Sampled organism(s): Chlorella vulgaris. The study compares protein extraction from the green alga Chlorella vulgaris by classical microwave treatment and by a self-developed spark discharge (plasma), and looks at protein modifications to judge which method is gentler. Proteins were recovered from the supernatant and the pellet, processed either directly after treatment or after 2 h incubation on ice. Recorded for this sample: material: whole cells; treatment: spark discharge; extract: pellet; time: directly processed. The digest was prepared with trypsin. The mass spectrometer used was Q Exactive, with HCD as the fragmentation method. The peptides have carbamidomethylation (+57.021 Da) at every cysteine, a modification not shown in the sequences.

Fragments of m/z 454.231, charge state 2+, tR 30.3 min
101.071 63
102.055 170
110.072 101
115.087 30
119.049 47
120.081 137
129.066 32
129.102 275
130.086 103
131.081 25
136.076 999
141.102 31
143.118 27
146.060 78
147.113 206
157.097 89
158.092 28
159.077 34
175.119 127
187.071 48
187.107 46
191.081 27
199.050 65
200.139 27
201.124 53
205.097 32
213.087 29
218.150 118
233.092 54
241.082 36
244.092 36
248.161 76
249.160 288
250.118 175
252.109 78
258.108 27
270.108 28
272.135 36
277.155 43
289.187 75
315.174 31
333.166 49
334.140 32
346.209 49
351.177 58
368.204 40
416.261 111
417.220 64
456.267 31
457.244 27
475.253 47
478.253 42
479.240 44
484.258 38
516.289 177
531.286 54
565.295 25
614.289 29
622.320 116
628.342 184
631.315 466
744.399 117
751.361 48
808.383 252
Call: YLDVQNR (tentative, 45%); alternatively YIDVQNR (tentative, 45%)
Precursor neutral mass: 906.447 Da
Assignments for the leading candidate:
136.076: imm(Y)
631.315: y5
249.160: a2
516.289: y4
175.119: y1
744.399: y6
417.220: y3
101.071: imm(Q)
277.155: b2
272.135: y2-NH3
614.289: y5-NH3
158.092: y1-NH3